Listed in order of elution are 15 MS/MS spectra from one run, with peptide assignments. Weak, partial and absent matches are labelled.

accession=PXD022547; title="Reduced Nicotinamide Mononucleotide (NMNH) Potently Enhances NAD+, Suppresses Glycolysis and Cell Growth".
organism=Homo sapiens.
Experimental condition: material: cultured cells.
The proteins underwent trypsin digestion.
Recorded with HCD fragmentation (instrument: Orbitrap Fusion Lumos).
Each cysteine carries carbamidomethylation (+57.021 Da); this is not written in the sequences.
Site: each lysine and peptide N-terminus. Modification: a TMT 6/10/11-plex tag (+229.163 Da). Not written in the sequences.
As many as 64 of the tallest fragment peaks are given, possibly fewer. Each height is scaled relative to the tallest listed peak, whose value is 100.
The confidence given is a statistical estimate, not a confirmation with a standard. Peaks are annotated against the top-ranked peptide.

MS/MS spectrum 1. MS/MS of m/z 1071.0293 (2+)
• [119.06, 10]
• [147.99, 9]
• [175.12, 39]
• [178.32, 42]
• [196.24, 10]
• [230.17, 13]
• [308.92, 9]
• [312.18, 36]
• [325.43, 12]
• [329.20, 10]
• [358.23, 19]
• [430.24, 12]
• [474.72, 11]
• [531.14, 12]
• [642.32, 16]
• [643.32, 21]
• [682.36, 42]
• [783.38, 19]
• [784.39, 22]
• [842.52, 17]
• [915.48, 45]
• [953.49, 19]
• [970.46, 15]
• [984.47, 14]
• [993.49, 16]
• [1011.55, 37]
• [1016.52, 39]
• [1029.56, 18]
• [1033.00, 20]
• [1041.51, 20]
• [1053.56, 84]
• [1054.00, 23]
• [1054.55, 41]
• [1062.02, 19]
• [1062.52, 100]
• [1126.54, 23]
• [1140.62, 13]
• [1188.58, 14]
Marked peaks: 175.12 [y1], 312.18 [y2], 682.36 [y5], 953.49 [y7], 358.23 [b1], 1016.52 [b7], 1188.58 [b9], 1062.02 [p-18^2+], 1062.52 [p-17^2+], 230.17 [whole tag]
Top candidate: QLSQQSDGDRDLQEHR
ID confidence: 90%
Chemical formula: C83[13C]4H142N29[15N]O33; Calculated mass: 2140.0460 Da; Share of listed intensity explained: 36%

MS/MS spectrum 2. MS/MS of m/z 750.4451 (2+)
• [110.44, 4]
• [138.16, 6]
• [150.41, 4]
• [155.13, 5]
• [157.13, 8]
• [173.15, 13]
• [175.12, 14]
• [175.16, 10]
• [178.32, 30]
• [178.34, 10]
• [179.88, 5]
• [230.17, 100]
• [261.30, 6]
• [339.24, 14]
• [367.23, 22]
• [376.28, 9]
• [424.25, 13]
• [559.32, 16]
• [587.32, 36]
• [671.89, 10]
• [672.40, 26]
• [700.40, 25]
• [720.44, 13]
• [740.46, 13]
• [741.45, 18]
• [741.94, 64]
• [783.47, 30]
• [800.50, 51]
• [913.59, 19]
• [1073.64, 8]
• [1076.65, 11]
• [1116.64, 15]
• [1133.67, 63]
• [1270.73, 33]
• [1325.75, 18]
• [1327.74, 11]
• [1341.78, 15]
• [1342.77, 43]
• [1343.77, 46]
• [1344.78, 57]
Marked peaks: 175.12 [y1], 800.50 [y5], 913.59 [y6], 1076.65 [y7], 1133.67 [y8], 367.23 [b1], 424.25 [b2], 587.32 [b3], 700.40 [b4], 783.47 [y5-17], 1116.64 [y8-17], 339.24 [a1], 559.32 [a3], 741.45 [p-18^2+], 741.94 [p-17^2+], 230.17 [whole tag]
Top candidate: HGYIPGKNR
ID confidence: 99%
Chemical formula: C62[13C]8H112N18[15N]2O16; Calculated mass: 1498.8774 Da; Share of listed intensity explained: 56%

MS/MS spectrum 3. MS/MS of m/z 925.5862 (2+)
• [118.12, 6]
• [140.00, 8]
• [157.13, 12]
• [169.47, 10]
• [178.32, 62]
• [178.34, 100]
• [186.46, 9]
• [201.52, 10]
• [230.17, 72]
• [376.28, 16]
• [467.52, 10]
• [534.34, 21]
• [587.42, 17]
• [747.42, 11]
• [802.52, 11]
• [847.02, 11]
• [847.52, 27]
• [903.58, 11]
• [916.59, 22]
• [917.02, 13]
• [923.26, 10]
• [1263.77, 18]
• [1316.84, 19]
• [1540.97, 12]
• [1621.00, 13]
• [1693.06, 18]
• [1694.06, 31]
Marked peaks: 376.28 [y1], 534.34 [y3], 1263.77 [y7], 587.42 [b1], 1316.84 [b5], 802.52 [a3], 916.59 [p-18^2+], 230.17 [whole tag]
Top candidate: KGWKEGTK
ID confidence: 85%
Next best: another sequence or form (15%)
Chemical formula: C74[13C]16H148N16[15N]4O20; Calculated mass: 1849.1597 Da; Share of listed intensity explained: 34%

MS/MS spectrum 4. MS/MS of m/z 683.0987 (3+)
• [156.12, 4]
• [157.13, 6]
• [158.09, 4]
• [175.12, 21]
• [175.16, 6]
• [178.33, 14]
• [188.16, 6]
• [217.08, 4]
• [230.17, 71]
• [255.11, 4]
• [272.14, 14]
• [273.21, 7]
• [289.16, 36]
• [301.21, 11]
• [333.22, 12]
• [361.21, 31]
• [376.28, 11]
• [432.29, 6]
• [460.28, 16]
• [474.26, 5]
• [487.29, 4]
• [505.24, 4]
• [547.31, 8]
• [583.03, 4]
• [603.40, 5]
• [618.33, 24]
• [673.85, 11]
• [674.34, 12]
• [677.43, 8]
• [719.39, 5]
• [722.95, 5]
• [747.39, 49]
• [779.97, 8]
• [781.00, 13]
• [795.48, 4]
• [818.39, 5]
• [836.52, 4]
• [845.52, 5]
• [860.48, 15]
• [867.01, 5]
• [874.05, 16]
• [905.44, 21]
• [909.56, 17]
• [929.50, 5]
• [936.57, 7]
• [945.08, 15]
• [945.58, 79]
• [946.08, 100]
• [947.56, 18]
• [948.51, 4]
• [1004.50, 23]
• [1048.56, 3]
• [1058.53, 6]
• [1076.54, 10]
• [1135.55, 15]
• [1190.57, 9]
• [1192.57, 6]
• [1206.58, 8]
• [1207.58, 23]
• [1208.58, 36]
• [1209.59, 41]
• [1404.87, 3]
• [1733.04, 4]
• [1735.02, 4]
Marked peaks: 376.28 [y1], 603.40 [y3], 781.00 [y8^2+], 874.05 [y9^2+], 583.03 [y9^3+], 301.21 [b1], 487.29 [b2], 722.95 [b7^2+], 779.97 [b8^2+], 836.52 [b9^2+], 273.21 [a1], 677.43 [p-17^3+], 230.17 [whole tag]
Top candidate: AWGGKKENLK
ID confidence: 90%
Chemical formula: C83[13C]16H163N19[15N]4O22; Calculated mass: 2046.2761 Da; Share of listed intensity explained: 17%

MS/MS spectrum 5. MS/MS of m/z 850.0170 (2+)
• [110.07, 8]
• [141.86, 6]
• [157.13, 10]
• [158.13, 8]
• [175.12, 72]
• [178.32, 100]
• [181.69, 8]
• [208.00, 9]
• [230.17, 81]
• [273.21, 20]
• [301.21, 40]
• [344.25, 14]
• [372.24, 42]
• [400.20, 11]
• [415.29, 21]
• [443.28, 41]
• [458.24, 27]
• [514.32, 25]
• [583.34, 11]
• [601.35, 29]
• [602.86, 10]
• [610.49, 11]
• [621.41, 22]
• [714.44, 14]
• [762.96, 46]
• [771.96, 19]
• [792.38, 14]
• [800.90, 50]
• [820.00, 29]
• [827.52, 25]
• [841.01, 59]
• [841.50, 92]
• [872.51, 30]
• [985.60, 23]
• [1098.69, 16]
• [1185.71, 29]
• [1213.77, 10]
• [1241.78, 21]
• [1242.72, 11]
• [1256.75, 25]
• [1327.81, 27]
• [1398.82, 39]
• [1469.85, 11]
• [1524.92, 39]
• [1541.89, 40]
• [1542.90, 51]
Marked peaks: 175.12 [y1], 1185.71 [y11], 1256.75 [y12], 1398.82 [y14], 301.21 [b1], 372.24 [b2], 443.28 [b3], 514.32 [b4], 1524.92 [b14], 762.96 [b14^2+], 273.21 [a1], 344.25 [a2], 415.29 [a3], 841.01 [p-18^2+], 841.50 [p-17^2+], 230.17 [whole tag]
Top candidate: AAAAARVVLSSAARR
ID confidence: 90%
Chemical formula: C69[13C]4H132N25[15N]O20; Calculated mass: 1698.0216 Da; Share of listed intensity explained: 51%

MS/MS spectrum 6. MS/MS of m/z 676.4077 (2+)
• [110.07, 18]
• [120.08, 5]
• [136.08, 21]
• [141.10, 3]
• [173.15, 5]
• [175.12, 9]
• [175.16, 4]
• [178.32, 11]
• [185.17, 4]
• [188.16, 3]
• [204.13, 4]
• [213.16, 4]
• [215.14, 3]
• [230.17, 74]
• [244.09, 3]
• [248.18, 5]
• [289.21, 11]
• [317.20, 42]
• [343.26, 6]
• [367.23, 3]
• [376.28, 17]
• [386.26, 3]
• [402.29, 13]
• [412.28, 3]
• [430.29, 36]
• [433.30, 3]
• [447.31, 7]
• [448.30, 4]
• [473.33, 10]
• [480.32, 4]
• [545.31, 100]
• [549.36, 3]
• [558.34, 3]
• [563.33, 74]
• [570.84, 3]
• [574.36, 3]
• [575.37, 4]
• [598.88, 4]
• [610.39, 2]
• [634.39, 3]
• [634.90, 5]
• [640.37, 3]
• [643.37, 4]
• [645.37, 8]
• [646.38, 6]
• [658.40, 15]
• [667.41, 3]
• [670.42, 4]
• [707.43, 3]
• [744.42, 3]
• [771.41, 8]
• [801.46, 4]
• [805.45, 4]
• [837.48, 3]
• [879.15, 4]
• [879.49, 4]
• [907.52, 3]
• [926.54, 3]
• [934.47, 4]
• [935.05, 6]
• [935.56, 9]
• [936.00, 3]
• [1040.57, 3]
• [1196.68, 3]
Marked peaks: none made
Top candidate: no peptide assigned

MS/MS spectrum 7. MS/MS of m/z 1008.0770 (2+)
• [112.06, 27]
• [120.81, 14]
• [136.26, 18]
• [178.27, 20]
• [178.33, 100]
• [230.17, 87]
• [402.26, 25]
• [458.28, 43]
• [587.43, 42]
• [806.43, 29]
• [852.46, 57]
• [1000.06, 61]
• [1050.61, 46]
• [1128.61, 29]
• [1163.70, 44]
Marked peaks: 458.28 [y4], 852.46 [y8], 1128.61 [y10], 587.43 [b1], 1050.61 [b4], 1163.70 [b5], 230.17 [whole tag]
Top candidate: KNWYLPAPEVSPR
ID confidence: 90%
Chemical formula: C89[13C]8H149N21[15N]2O23; Calculated mass: 2014.1406 Da; Share of listed intensity explained: 54%

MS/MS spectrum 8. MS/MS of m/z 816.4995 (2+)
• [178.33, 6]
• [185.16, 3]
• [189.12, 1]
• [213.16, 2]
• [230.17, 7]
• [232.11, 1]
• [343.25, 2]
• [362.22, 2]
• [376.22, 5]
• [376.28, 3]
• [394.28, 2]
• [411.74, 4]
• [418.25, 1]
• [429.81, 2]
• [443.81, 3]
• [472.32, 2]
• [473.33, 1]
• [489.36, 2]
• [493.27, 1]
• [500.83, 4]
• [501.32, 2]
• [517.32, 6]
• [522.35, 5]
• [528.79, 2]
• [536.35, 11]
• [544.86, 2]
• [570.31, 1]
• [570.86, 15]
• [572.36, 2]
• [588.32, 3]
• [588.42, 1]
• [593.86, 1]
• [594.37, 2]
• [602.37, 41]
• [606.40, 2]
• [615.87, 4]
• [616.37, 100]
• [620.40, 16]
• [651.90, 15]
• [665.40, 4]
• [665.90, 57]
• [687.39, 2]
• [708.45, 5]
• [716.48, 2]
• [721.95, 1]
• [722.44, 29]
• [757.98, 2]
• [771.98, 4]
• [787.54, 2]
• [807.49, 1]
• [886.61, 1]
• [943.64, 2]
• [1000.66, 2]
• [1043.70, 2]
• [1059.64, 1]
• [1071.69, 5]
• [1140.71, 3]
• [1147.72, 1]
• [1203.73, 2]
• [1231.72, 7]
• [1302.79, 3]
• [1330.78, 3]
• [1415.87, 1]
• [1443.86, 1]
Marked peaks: 189.12 [y2], 343.25 [b1], 787.54 [b3], 886.61 [b4], 943.64 [b5], 1000.66 [b6], 500.83 [b6^2+], 1071.69 [b7], 536.35 [b7^2+], 1231.72 [b8], 616.37 [b8^2+], 1330.78 [b9], 665.90 [b9^2+], 1443.86 [b10], 722.44 [b10^2+], 771.98 [b11^2+], 1043.70 [a7], 1203.73 [a8], 1302.79 [a9], 1415.87 [a10], 807.49 [p-18^2+], 185.16 [internal VL-28], 213.16 [internal VL], 230.17 [whole tag]
Top candidate: IKSVGGACVLVA
ID confidence: 99%
Chemical formula: C67[13C]8H132N16[15N]2O19S; Calculated mass: 1630.9846 Da; Share of listed intensity explained: 59%

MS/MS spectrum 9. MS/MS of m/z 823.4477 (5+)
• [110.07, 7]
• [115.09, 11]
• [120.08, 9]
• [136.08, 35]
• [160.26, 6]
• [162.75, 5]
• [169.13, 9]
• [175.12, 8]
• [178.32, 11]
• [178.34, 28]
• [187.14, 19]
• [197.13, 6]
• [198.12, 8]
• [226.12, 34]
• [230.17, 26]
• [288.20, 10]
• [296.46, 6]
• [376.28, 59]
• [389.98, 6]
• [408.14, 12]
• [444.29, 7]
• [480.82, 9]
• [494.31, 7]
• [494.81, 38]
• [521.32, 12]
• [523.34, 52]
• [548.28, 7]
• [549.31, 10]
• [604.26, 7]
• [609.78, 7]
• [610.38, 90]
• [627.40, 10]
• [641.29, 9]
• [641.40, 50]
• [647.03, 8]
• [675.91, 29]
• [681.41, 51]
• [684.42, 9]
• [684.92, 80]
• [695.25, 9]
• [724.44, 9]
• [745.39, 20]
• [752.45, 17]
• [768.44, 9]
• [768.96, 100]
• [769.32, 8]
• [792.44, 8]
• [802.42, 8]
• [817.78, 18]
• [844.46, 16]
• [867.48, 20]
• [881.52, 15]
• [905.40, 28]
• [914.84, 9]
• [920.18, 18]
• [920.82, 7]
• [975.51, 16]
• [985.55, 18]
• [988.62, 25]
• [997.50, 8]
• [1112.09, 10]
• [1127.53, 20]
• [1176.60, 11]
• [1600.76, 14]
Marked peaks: 376.28 [y1], 523.34 [y2], 610.38 [y3], 681.41 [y4], 752.45 [y5], 867.48 [y6], 1176.60 [y19^2+], 444.29 [b4^2+], 988.62 [b5], 494.81 [b5^2+], 641.40 [b8^2+], 684.92 [b9^2+], 768.96 [b11^2+], 881.52 [b13^2+], 920.18 [b22^3+], 985.55 [b24^3+], 675.91 [b9-18^2+], 724.44 [b10-18^2+], 169.13 [internal PV-28], 197.13 [internal PV], 198.12 [internal PQ-28], 226.12 [internal PQ], 408.14 [internal YED], 549.31 [internal PPVSPA], 604.26 [internal PVYED], 120.08 [immonium F], 136.08 [immonium Y], 230.17 [whole tag]
Top candidate: AKTQTPPVSPAPQPTEERLPSSPVYEDAASFK
ID confidence: 90%
Chemical formula: C176[13C]12H297N42[15N]3O57; Calculated mass: 4112.2039 Da; Share of listed intensity explained: 68%

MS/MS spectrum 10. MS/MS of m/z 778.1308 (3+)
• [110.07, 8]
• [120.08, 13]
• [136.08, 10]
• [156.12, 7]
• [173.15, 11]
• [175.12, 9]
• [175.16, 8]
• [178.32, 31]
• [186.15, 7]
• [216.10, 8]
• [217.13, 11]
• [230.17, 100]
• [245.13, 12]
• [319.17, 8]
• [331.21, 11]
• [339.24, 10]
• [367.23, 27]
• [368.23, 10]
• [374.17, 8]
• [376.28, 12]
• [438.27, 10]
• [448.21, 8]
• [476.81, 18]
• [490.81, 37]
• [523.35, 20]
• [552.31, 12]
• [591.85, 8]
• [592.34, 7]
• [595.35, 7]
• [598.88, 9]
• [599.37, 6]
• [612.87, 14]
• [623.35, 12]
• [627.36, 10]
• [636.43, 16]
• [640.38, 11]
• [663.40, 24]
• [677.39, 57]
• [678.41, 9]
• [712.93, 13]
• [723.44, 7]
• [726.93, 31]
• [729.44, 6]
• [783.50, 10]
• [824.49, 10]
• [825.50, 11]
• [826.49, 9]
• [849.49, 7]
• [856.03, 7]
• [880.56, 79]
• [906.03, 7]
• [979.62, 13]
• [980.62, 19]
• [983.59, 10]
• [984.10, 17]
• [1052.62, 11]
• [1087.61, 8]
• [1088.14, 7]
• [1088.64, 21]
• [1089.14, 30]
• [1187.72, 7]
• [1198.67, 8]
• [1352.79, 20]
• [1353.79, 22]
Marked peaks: 523.35 [y2], 636.43 [y3], 783.50 [y4], 880.56 [y5], 979.62 [y6], 1352.79 [y9], 983.59 [y13^2+], 367.23 [b1], 438.27 [b2], 552.31 [b3], 623.35 [b4], 980.62 [b5], 490.81 [b5^2+], 612.87 [b7^2+], 1353.79 [b8], 677.39 [b8^2+], 726.93 [b9^2+], 339.24 [a1], 595.35 [a4], 217.13 [internal PF-28], 245.13 [internal PF], 374.17 [internal PFE], 110.07 [immonium H], 120.08 [immonium F], 230.17 [whole tag], 984.10 [y13^2+ 13C]
Top candidate: HANAKPFEVPFLKF
ID confidence: 99%
Chemical formula: C105[13C]12H177N22[15N]3O24; Calculated mass: 2331.3712 Da; Share of listed intensity explained: 59%

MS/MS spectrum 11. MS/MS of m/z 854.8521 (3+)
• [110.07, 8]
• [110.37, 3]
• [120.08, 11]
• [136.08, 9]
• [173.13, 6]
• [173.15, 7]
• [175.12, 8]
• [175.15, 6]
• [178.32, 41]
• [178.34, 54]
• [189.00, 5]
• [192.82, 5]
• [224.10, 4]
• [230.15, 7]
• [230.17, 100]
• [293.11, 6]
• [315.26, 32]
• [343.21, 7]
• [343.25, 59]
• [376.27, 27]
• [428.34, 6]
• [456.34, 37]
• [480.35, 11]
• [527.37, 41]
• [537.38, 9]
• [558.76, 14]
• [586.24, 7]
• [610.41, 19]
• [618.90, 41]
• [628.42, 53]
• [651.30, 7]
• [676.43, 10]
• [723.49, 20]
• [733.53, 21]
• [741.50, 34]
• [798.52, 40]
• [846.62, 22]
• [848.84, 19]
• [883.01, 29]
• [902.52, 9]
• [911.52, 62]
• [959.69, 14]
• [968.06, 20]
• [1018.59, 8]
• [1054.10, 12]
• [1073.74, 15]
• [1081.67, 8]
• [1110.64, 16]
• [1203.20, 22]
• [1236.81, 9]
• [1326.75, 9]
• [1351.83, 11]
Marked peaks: none made
Top candidate: unidentified

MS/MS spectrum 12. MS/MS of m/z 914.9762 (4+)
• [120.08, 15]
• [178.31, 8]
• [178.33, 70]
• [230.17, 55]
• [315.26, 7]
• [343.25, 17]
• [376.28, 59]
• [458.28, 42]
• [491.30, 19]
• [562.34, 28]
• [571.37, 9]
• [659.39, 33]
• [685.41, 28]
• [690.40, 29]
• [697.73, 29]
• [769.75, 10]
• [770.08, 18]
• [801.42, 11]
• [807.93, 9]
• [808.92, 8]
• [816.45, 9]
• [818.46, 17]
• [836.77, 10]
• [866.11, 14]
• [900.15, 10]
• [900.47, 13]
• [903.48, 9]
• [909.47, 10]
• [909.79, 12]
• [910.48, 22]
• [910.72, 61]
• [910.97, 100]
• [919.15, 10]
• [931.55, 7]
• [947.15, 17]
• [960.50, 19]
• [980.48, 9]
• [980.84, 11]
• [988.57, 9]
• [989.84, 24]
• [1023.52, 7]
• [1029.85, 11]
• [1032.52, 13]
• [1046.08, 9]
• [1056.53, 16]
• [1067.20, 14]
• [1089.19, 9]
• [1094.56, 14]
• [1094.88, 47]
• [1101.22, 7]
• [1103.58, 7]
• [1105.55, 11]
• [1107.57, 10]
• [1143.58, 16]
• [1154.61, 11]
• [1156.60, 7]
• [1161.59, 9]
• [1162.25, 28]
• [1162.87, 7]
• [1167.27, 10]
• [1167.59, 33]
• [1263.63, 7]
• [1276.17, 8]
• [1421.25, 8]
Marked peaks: 376.28 [y1], 491.30 [y2], 562.34 [y3], 690.40 [y4], 818.46 [y5], 931.55 [y6], 988.57 [y13^2+], 659.39 [y13^3+], 1046.08 [y14^2+], 697.73 [y14^3+], 769.75 [y16^3+], 1421.25 [y21^2+], 1067.20 [y24^3+], 1105.55 [y25^3+], 343.25 [b1], 458.28 [b2], 571.37 [b3], 685.41 [b4], 816.45 [b5], 903.48 [b6], 960.50 [b7], 1107.57 [b8], 1154.61 [b16^2+], 770.08 [b16^3+], 836.77 [b18^3+], 909.47 [b20^3+], 947.15 [b21^3+], 989.84 [b22^3+], 1032.52 [b23^3+], 1094.56 [b25^3+], 315.26 [a1], 910.48 [p-18^4+], 910.72 [p-17^4+], 120.08 [immonium F], 230.17 [whole tag], 910.97 [p-17^4+ 13C]
Top candidate: IDINMSGFNETDDLKRAESMLQQADK
ID confidence: 99%
Chemical formula: C147[13C]12H261N38[15N]3O52S2; Calculated mass: 3655.8794 Da; Share of listed intensity explained: 66%

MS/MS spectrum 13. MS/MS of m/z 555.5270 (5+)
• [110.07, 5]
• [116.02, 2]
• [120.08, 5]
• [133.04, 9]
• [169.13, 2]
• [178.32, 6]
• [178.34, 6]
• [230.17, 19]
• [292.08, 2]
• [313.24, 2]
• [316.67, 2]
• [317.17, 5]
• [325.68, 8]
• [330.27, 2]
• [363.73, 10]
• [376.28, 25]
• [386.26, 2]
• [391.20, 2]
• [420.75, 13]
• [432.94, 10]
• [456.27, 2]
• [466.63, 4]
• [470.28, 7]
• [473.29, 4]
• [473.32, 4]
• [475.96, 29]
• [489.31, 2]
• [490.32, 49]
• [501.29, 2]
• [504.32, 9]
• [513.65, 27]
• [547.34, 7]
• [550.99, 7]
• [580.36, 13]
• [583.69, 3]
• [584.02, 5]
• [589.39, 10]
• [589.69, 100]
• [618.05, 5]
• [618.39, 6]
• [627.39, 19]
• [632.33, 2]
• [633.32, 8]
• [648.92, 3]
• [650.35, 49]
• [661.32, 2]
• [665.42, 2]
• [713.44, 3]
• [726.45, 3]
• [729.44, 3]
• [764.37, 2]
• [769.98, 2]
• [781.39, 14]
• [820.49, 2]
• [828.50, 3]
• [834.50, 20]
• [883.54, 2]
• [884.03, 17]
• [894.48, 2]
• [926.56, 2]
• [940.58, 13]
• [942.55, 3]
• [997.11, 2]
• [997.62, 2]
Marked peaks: 376.28 [y1], 650.35 [y3], 325.68 [y3^2+], 781.39 [y4], 391.20 [y4^2+], 894.48 [y5], 490.32 [b2], 589.39 [b3], 726.45 [b4], 363.73 [b4^2+], 420.75 [b5^2+], 470.28 [b6^2+], 648.92 [b7^2+], 432.94 [b7^3+], 713.44 [b8^2+], 475.96 [b8^3+], 769.98 [b9^2+], 513.65 [b9^3+], 834.50 [b10^2+], 884.03 [b11^2+], 589.69 [b11^3+], 940.58 [b12^2+], 627.39 [b12^3+], 997.11 [b13^2+], 473.29 [y2-17], 633.32 [y3-17], 317.17 [y3-17^2+], 764.37 [y4-17], 292.08 [internal MC], 729.44 [internal KELE], 110.07 [immonium H], 120.08 [immonium F], 133.04 [immonium C(cam)], 230.17 [whole tag], 997.62 [b13^2+ 13C]
Top candidate: FLVHNVKELEVLLMCNK
ID confidence: 99%
Chemical formula: C118[13C]12H216N27[15N]3O31S2; Calculated mass: 2772.6003 Da; Share of listed intensity explained: 82%

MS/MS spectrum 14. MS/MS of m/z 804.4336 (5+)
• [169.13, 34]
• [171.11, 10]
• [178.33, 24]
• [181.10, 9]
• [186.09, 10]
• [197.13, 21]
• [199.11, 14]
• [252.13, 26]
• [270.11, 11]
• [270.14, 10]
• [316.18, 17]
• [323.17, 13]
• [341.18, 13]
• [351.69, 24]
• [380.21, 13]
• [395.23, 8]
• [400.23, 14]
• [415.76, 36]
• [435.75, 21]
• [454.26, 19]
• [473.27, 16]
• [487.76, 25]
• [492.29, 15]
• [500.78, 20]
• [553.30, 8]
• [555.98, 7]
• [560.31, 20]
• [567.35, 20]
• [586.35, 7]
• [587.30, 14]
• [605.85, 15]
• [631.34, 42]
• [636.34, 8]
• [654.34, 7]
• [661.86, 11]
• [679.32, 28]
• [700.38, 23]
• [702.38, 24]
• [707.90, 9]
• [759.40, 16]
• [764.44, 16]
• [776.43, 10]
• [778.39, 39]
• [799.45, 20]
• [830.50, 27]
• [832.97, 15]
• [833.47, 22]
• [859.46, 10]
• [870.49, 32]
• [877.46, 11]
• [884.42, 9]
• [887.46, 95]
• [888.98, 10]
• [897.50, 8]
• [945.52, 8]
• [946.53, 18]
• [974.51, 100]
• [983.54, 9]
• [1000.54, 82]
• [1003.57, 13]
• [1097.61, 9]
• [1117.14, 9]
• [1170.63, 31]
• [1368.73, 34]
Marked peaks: 679.32 [y6], 778.39 [y7], 877.46 [y8], 974.51 [y9], 487.76 [y9^2+], 1170.63 [y11], 636.34 [y12^2+], 1368.73 [y13], 560.31 [b3], 631.34 [b4], 702.38 [b5], 759.40 [b6], 887.46 [b7], 1000.54 [b8], 859.46 [a7], 169.13 [internal PV-28], 171.11 [internal GL], 181.10 [internal PT-18], 186.09 [internal GQ], 197.13 [internal PV], 199.11 [internal PT], 252.13 [internal PAT-18], 270.11 [internal PDG], 270.14 [internal PAT], 341.18 [internal PATA], 395.23 [internal PTPV], 454.26 [internal PATAL], 553.30 [internal PDGLAV], 567.35 [internal PATALL]
Top candidate: AMQAAGQIPATALLPTMTPDGLAVTPTPVPVVGSQMTR
ID confidence: 90%
Chemical formula: C173[13C]4H298N45[15N]O53S3; Calculated mass: 4017.1304 Da; Share of listed intensity explained: 59%

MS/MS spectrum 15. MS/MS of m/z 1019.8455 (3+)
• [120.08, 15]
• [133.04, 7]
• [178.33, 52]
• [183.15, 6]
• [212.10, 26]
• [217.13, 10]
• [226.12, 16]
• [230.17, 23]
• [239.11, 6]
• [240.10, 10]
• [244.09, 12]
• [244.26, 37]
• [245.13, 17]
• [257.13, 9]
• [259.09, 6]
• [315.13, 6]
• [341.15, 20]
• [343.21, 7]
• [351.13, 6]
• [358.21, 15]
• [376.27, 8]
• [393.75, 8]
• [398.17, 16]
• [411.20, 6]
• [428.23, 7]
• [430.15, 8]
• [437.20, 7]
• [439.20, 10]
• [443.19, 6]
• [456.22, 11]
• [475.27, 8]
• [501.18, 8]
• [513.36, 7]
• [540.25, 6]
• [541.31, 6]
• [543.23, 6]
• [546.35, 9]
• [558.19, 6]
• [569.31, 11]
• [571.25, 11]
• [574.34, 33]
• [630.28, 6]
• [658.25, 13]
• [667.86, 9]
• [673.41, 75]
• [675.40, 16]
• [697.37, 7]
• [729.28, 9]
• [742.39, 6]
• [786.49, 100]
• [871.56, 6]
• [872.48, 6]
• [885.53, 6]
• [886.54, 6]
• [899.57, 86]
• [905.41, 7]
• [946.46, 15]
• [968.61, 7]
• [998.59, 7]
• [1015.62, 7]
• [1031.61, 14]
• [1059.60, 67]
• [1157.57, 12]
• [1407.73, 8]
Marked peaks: 946.46 [y8], 475.27 [b3], 574.34 [b4], 673.41 [b5], 786.49 [b6], 899.57 [b7], 1059.60 [b8], 315.13 [y3-18], 443.19 [y4-18], 546.35 [a4], 1031.61 [a8], 212.10 [internal PN], 217.13 [internal PF-28], 226.12 [internal PQ], 244.09 [internal QD], 245.13 [internal PF], 257.13 [internal QQ], 341.15 [internal PQD], 358.21 [internal PFI], 398.17 [internal PQDG], 456.22 [internal PNPF], 569.31 [internal PNPFI], 658.25 [internal PQDGME], 697.37 [internal PNPFIQ], 742.39 [internal PFIQQQ], 120.08 [immonium F], 133.04 [immonium C(cam)], 230.17 [whole tag]
Top candidate: GTSVVLICPQDGMEAIPNPFIQQQDA
ID confidence: 90%
Chemical formula: C130[13C]4H214N33[15N]O43S2; Calculated mass: 3056.5150 Da; Share of listed intensity explained: 66%